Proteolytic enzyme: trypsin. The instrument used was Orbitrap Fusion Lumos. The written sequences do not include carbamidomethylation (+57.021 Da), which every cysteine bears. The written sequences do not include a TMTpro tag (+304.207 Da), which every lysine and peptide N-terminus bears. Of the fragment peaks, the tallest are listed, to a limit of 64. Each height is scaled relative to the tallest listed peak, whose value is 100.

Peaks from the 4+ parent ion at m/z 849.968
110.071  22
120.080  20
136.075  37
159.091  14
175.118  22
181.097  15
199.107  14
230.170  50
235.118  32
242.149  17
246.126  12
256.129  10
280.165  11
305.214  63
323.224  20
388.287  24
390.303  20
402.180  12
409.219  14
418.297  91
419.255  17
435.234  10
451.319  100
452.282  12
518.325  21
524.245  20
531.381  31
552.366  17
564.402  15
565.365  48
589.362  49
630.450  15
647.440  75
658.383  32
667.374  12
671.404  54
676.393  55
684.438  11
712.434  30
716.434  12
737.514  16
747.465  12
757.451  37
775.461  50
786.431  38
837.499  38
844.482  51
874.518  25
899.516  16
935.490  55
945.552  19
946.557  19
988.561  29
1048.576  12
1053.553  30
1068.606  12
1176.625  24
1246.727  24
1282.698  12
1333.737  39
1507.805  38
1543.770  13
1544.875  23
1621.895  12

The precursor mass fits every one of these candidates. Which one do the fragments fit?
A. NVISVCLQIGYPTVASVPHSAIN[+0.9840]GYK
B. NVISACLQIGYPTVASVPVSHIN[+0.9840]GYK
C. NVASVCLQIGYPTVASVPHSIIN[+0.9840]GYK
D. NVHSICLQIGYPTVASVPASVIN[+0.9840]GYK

C (NVASVCLQIGYPTVASVPHSIIN[+0.9840]GYK).

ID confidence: firm, 99%
Peak labels:
y1: 451.319
cleaved tag: 305.214
b6: 935.490
b4: 676.393
y3: 671.404
b5: 775.461
b3: 589.362
y9: 1333.737
y4: 786.431
immonium Y: 136.075
b5-H2O: 757.451
b4-H2O: 658.383
b8: 1176.625
immonium H: 110.071
b2: 518.325
b1: 419.255
y5: 899.516
b7: 1048.576
y9 2+: 667.374
internal CLQ: 402.180
a5: 747.465
internal PHSI: 435.234